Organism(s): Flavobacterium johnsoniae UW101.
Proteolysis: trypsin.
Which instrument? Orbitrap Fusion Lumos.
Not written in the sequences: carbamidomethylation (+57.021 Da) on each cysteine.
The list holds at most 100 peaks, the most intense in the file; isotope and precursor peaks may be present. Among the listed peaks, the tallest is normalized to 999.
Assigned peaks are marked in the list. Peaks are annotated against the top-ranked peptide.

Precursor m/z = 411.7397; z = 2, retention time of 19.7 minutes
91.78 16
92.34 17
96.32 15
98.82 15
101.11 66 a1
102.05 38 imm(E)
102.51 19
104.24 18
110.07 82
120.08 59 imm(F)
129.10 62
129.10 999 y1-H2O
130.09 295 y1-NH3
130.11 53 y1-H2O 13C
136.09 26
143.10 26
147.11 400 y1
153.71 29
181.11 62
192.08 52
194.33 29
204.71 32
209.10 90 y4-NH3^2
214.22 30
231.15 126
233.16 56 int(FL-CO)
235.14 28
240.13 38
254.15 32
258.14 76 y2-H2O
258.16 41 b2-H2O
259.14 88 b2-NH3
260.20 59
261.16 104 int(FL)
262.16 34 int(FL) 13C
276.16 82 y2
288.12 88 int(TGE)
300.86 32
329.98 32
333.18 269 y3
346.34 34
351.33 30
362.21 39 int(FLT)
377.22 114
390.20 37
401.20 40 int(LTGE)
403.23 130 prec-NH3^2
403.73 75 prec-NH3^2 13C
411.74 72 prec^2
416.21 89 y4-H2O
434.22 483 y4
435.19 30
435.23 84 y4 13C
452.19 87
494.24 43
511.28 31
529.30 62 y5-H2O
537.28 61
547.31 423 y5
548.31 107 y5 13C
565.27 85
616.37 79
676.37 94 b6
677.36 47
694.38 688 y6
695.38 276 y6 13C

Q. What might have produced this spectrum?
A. KFLTGEK
Reliability: 99%
Runners-up: none